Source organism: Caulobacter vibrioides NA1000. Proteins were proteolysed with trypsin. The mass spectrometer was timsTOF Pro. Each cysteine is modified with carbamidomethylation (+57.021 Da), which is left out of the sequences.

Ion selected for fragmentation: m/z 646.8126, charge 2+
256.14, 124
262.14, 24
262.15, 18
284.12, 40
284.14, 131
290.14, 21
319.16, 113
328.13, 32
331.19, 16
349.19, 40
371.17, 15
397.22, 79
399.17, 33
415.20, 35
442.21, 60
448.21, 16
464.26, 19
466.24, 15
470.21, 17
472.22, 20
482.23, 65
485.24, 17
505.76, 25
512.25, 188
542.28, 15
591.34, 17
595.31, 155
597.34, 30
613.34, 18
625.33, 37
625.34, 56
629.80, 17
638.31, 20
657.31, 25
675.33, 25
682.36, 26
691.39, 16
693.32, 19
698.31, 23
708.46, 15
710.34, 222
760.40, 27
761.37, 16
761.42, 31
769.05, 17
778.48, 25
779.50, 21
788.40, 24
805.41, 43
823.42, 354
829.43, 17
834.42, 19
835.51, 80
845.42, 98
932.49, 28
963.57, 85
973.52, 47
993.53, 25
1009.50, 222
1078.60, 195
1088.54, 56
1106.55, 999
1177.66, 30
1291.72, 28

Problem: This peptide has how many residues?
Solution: Residues: 11.

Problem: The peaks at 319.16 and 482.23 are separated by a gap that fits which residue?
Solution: Gap: 163.07 | Match: tyrosine (Y) | Residue mass: 163.06

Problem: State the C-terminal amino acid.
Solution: That is aspartate (D).

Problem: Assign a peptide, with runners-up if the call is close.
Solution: ADPWLDLYGKD, probability 99%

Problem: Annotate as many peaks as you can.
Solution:
256.14: internal PW-CO
262.14: y2+
284.12: b3+
284.14: internal PW
319.16: y3+
349.19: internal YGK
397.22: internal PWL
415.20: internal WLD
442.21: a4+
470.21: b4+
482.23: y4+
512.25: internal DPWL
595.31: y5+
638.31: precursor-NH3++
693.32: y6-NH3+
698.31: b6+
710.34: y6+
805.41: y7-H2O+
823.42: y7+
1009.50: y8+
1088.54: y9-H2O+
1106.55: y9+

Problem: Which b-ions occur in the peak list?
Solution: b3, b4 and b6.

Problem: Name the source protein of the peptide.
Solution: Zinc dependent phospholipase C/S1-P1 nuclease-family protein (CCNA_01183, A0A0H3C6P5), residues 332 to 342.

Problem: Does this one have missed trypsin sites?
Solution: Missed cleavages: 1; C-terminal to K10.